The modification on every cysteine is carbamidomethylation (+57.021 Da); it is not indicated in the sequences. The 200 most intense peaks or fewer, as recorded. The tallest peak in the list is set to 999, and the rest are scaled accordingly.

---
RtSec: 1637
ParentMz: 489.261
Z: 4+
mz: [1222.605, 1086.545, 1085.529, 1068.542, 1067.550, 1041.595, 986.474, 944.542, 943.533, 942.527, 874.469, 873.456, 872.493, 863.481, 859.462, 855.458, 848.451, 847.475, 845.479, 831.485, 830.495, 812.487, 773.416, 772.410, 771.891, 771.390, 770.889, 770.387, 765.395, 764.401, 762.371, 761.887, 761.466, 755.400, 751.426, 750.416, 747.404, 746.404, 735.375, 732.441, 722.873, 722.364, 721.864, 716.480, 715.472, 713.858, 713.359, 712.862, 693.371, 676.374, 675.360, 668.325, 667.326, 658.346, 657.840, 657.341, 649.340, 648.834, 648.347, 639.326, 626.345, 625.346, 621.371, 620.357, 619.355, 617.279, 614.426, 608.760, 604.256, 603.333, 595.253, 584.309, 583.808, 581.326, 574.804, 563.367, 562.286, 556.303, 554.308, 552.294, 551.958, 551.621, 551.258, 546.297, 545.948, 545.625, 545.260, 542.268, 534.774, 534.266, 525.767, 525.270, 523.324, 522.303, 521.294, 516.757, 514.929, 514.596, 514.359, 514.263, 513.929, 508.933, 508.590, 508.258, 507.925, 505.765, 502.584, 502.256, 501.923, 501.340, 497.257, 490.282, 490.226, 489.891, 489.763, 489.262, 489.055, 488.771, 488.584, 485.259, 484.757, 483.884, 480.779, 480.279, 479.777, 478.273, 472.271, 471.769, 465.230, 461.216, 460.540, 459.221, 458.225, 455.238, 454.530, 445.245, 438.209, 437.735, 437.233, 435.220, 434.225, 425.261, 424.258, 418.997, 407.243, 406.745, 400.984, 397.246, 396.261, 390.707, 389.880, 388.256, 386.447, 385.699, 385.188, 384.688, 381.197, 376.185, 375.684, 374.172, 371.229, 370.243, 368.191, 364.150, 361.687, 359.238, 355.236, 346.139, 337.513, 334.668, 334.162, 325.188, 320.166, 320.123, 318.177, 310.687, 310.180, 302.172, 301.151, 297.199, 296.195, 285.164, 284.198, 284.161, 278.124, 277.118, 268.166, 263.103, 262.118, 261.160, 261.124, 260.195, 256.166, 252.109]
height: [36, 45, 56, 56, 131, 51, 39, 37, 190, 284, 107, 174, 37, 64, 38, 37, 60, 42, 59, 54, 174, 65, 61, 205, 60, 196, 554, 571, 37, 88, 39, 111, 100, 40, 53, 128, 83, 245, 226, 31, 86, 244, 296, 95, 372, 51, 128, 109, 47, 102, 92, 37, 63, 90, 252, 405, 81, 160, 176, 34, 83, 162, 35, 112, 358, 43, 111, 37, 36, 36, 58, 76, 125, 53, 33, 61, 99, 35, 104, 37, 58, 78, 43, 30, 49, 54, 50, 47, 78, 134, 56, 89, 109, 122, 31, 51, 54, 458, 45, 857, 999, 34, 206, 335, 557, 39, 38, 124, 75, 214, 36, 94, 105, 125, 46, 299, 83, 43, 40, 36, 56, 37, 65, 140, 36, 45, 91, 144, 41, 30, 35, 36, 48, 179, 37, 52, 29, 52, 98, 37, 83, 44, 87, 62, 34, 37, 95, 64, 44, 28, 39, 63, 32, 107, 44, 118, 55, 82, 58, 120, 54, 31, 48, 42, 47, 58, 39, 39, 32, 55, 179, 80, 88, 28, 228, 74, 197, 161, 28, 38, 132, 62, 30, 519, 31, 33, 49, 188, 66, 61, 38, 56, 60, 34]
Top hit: STILPEFVGHTFAVHNGK (99%)
Calculated mass: 1953.0108 Da
Intensity explained: 45%
Protein's organism: Myxococcus xanthus
Measured neutral mass: 1953.015 Da
What each peak is: 252.109 is int. HN, 277.118 is int. EF, 284.161 is b(3)-H2O, 285.164 is b(3)-H2O+i, 301.151 is y(3)-NH3, 302.172 is b(3), 318.177 is y(3), 337.513 is y(9)³⁺, 374.172 is int. PEF, 376.185 is int. EFV, 397.246 is b(4)-H2O, 437.233 is y(8)²⁺, 437.735 is y(8)²⁺+i, 438.209 is y(4)-NH3, 455.238 is y(4), 484.757 is precursor-H2O⁴⁺, 489.262 is precursor⁴⁺, 505.765 is y(9)²⁺, 513.929 is y(14)³⁺, 514.263 is y(14)³⁺+i, 514.596 is y(14)³⁺+2i, 514.929 is y(14)³⁺+3i, 525.270 is y(10)-H2O²⁺, 525.767 is y(10)-H2O²⁺+i, 551.621 is y(15)³⁺, 551.958 is y(15)³⁺+i, 552.294 is y(15)³⁺+2i, 554.308 is y(5), 574.804 is y(11)-H2O²⁺, 583.808 is y(11)²⁺, 584.309 is y(11)²⁺+i, 625.346 is y(6), 626.345 is y(6)+i, 648.834 is y(12)-NH3²⁺, 649.340 is y(12)-NH3²⁺+i, 657.341 is y(12)²⁺, 657.840 is y(12)²⁺+i, 658.346 is y(12)²⁺+2i, 667.326 is int. PEFVGH, 668.325 is int. PEFVGH+i, 712.862 is y(13)-H2O²⁺, 713.359 is y(13)-H2O²⁺+i, 713.858 is y(13)-H2O²⁺+2i, 721.864 is y(13)²⁺, 722.364 is y(13)²⁺+i, 722.873 is y(13)²⁺+2i, 770.387 is y(14)²⁺, 770.889 is y(14)²⁺+i, 771.390 is y(14)²⁺+2i, 771.891 is y(14)²⁺+3i, 772.410 is y(7), 773.416 is y(7)+i, 855.458 is y(8)-H2O, 873.456 is y(8), 1067.550 is y(10)

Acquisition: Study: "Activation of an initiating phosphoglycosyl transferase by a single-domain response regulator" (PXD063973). Origin (species): Myxococcus xanthus DK 1622. Experimental condition: strain: DK1622 background; material: cells. The protein sample was treated with trypsin for digestion. Fragment spectra were generated by HCD and measured on Orbitrap Exploris 480.